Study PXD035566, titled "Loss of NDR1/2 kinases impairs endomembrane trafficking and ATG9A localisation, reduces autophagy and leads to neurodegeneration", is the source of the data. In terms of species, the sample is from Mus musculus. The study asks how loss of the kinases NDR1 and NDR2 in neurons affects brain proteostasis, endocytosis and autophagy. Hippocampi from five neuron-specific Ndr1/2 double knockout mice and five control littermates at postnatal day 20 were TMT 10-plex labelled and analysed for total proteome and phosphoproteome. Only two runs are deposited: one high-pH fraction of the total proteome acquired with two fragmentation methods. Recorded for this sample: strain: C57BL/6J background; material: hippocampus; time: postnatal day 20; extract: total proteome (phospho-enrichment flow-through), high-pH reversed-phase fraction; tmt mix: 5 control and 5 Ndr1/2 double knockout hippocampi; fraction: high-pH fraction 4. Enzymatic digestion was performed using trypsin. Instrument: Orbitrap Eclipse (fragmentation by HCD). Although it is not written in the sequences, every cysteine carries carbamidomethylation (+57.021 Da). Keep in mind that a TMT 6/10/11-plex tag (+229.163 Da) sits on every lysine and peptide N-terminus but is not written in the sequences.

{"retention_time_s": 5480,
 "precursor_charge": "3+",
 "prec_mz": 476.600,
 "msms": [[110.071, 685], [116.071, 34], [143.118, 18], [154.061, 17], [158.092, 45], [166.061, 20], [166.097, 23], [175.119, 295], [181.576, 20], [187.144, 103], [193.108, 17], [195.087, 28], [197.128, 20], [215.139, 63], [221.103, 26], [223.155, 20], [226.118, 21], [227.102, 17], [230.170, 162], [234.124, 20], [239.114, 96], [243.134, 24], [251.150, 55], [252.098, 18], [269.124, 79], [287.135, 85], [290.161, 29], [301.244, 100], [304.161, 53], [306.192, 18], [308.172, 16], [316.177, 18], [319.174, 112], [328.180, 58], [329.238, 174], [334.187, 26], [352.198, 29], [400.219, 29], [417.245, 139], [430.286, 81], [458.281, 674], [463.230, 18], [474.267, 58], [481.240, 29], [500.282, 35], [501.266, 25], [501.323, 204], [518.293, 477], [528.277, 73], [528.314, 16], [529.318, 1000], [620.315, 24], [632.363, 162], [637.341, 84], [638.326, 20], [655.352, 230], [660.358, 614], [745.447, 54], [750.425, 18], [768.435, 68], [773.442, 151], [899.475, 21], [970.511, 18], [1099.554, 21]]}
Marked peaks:
110.071: imm H
158.092: y1-NH3
175.119: y1
187.144: TL-CO internal
197.128: TL-H2O internal
215.139: TL internal
221.103: HT-H2O internal
223.155: LH-CO internal
230.170: whole tag
239.114: HT internal
243.134: LE internal
251.150: LH internal
287.135: y2-NH3
301.244: a1
304.161: y2
319.174: y5-H2O++
328.180: y5++
329.238: b1
334.187: LHT-H2O internal
352.198: LHT internal
400.219: y3-NH3
417.245: y3
430.286: a2
458.281: b2
481.240: HTLE internal
500.282: y4-H2O
501.266: y4-NH3
501.323: a3
518.293: y4
529.318: b3
632.363: a4
637.341: y5-H2O
638.326: y5-NH3
655.352: y5
660.358: b4
745.447: a5
750.425: y6-H2O
768.435: y6
773.442: b5
899.475: y7
970.511: y8
1099.554: y9
Assignment: VEAMLHTLER
Match confidence: 0.99
Molecular formula: C59[13C]4H107N16[15N]O18S
Share of listed intensity explained: 91%
Bond coverage: 9 of 9
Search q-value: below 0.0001
From protein: Metabotropic glutamate receptor 5 (Grm5, Q3UVX5)
Position in protein: 69-78
Taxon: Mus musculus
Precursor neutral mass: 1426.778 Da
Order taken from the database: none